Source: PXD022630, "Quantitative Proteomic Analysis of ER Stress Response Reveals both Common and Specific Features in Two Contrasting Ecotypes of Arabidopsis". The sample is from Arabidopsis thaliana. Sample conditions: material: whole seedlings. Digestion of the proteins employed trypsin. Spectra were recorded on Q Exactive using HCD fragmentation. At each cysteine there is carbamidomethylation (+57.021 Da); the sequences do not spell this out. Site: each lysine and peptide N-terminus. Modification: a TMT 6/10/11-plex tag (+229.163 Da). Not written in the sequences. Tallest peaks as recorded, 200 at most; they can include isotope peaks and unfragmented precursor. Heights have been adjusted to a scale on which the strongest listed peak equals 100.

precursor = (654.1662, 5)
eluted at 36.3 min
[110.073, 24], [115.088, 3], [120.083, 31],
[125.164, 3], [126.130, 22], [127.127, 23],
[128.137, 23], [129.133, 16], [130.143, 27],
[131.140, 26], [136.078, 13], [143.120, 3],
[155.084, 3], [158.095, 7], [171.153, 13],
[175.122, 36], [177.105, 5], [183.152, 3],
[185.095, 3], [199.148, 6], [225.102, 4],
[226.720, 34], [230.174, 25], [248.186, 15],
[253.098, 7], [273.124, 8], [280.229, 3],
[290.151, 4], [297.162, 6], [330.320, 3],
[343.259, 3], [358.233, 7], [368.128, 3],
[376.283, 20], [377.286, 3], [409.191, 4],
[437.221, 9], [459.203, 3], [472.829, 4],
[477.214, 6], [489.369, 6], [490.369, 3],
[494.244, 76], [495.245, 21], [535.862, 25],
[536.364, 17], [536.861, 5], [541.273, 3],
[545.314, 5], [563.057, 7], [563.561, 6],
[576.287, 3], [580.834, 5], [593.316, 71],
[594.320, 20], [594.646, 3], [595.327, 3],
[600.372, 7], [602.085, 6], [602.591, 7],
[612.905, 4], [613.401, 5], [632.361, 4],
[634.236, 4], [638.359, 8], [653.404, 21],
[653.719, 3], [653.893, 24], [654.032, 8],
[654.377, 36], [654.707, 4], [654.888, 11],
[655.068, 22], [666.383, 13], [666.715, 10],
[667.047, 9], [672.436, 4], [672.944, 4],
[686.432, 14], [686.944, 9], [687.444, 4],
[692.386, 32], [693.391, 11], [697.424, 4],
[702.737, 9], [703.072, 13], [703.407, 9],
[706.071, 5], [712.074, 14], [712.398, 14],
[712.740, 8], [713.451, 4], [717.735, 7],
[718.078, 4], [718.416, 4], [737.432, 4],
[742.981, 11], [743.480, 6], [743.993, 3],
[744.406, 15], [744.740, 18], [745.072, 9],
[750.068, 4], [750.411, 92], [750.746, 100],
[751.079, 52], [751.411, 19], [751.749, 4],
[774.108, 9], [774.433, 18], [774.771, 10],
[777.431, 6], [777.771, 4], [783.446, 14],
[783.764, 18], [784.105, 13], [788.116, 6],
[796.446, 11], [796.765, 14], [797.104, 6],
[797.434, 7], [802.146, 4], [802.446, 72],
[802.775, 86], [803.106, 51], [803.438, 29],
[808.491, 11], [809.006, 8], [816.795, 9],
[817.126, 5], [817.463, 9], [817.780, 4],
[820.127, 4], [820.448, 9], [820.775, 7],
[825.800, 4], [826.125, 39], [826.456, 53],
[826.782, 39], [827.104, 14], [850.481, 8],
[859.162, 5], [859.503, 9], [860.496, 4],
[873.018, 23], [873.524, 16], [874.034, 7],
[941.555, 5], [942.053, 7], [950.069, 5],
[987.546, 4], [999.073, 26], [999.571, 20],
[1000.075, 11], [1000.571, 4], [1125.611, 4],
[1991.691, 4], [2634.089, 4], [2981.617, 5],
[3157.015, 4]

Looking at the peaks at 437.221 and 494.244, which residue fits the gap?
It works out to 57.023, which fits glycine (G) (residue mass 57.021).

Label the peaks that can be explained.
175.122 y1+ +R | 290.151 y2+ +D | 437.221 y3+ +F | 494.244 y4+ +G | 593.316 y5+ +V | 297.162 y5++ | 692.386 y6+ +V | 358.233 b1+ +Q | 600.372 b3+ +IE | 713.451 b4+ +L | 535.862 b5++ +K | 612.905 b7++ +PG | 686.432 b8++ +F | 742.981 b9++ +L | 808.491 b10++ +M | 873.018 b11++ +E | 941.555 b12++ +H | 999.073 b13++ +D | 666.383 b13+++ | 712.074 b14+++ +H | 750.411 b15+++ +D | 783.446 b16+++ +V | 802.446 b17+++ +G | 826.125 b18+++ +A | 859.162 b19+++ +V | 158.095 y1-NH3+ | 273.124 y2-NH3+ | 477.214 y4-NH3+ | 576.287 y5-NH3+ | 774.433 y7-NH3+ | 817.463 precursor++++ | 155.084 internal PG | 171.153 internal VV-CO | 199.148 internal VV | 225.102 internal HD-CO | 253.098 internal HD | 368.128 internal DHD | 409.191 internal HDVG | 110.073 immonium H | 120.083 immonium F | 230.174 intact tag | 126.130 tag reporter | 127.127 tag reporter | 128.137 tag reporter | 129.133 tag reporter | 130.143 tag reporter | 131.140 tag reporter | 495.245 y4+ isotope | 536.364 b5++ isotope | 536.861 b5++ 2nd isotope | 594.320 y5+ isotope | 595.327 y5+ 2nd isotope | 613.401 b7++ isotope | 666.715 b13+++ isotope | 667.047 b13+++ 2nd isotope | 686.944 b8++ isotope | 687.444 b8++ 2nd isotope | 693.391 y6+ isotope | 712.398 b14+++ isotope | 712.740 b14+++ 2nd isotope | 743.480 b9++ isotope | 743.993 b9++ 2nd isotope | 750.746 b15+++ isotope | 751.079 b15+++ 2nd isotope | 751.411 b15+++ 3rd isotope | 802.775 b17+++ isotope | 803.106 b17+++ 2nd isotope | 803.438 b17+++ 3rd isotope | 809.006 b10++ isotope | 826.456 b18+++ isotope | 826.782 b18+++ 2nd isotope | 827.104 b18+++ 3rd isotope | 859.503 b19+++ isotope | 873.524 b11++ isotope | 874.034 b11++ 2nd isotope | 942.053 b12++ isotope | 999.571 b13++ isotope | 1000.075 b13++ 2nd isotope | 1000.571 b13++ 3rd isotope

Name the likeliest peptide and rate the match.
QIELKPGFLMEHDHDVGAVVVGFDR - almost certain

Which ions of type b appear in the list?
b1, b3, b4, b5, b7, b8, b9, b10, b11, b12, b13, b14, b15, b16, b17, b18 and b19.

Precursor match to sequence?
The theoretical value, m/z 654.1537, yields a relative error of +19.0 ppm.